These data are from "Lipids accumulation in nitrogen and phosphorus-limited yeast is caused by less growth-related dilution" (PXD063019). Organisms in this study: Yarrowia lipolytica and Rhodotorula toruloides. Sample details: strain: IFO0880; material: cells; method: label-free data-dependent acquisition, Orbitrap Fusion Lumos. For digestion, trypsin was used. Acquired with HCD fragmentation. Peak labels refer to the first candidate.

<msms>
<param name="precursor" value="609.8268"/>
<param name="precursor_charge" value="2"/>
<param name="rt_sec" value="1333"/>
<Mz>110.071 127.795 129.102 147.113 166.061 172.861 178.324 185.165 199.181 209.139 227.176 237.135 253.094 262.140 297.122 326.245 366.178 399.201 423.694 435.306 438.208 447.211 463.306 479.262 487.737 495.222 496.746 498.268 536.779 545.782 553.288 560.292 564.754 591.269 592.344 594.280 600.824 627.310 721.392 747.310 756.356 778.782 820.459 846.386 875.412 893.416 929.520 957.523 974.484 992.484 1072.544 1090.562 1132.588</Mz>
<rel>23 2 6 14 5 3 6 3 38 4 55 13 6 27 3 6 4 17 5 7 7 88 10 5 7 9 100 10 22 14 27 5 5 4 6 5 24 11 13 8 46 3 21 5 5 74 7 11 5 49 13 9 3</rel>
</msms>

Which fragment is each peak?
110.071,H immonium
129.102,y1-H2O
147.113,y1
199.181,a2
209.139,int VH-CO
227.176,b2
237.135,int VH
253.094,int HD
262.140,y2
326.245,b3
366.178,int VHE
399.201,y3
435.306,a4
438.208,y7-H2O++
447.211,y7++
463.306,b4
479.262,b8++
487.737,y8-H2O++
495.222,int VHEE
496.746,y8++
498.268,y4
536.779,b9++
553.288,y9++
592.344,b5
600.824,prec-H2O++
627.310,y5
721.392,b6
756.356,y6
820.459,b7
875.412,y7-H2O
893.416,y7
929.520,a8
957.523,b8
974.484,y8-H2O
992.484,y8
1072.544,b9

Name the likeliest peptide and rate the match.
LLVHEEVHDK
Chance of being right: 0.99

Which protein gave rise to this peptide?
Aldehyde dehydrogenase, mitochondrial (Rt10032_c04g1795, A0A511KBM3, Rhodotorula toruloides), residues 701 to 710; the same sequence is also encoded elsewhere (other genes: 2).

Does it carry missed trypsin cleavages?
No site was missed.

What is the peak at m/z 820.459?
The signal at m/z 820.459 is annotated b7: the first 7 residues (LLVHEEV), charge 1+.